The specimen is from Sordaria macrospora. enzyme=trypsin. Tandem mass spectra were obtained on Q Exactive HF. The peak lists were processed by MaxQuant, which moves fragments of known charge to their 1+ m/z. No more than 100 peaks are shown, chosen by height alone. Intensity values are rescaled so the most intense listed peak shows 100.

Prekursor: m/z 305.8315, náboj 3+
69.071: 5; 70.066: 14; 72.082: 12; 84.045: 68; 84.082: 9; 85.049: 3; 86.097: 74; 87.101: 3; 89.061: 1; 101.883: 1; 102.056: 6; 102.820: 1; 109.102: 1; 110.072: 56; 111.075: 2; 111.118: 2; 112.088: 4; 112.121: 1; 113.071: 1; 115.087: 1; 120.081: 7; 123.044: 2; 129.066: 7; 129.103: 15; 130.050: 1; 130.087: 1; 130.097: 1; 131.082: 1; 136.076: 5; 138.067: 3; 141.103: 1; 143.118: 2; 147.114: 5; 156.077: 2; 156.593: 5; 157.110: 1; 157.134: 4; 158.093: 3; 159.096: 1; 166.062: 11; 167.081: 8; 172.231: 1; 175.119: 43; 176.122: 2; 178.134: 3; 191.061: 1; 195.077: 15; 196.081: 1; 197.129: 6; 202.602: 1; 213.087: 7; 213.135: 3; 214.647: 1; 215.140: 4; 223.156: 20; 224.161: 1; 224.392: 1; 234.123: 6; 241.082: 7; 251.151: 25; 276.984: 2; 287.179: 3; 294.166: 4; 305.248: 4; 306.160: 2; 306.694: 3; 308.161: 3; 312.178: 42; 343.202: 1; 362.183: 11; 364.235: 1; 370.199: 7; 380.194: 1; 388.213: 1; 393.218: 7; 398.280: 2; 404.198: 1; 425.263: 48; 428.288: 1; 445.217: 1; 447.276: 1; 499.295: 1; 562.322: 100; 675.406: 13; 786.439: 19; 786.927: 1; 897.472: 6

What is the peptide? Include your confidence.
(pyro)-QEIHIHR (near certain)

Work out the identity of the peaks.
175.119: y1; 312.178: y2; 156.593: y2²⁺; 425.263: y3; 213.135: y3²⁺; 562.322: y4; 675.406: y5; 241.082: b2; 157.110: y1-H2O; 158.093: y1-NH3; 294.166: y2-H2O; 786.439: y6-H2O; 362.183: b6-H2O²⁺; 84.045: a1; 213.087: a2; 223.156: internal IH-CO; 251.151: internal IH; 364.235: internal IHI; 380.194: internal EIH; 388.213: internal HIH; 86.097: Imm-L/I; 102.056: Imm-E; 110.072: Imm-H; 112.088: Imm-R-NH3; 85.049: a1 M+1; 87.101: Imm-L/I M+1; 111.075: Imm-H M+1; 159.096: y1-NH3 M+1; 176.122: y1 M+1; 224.161: internal IH-CO M+1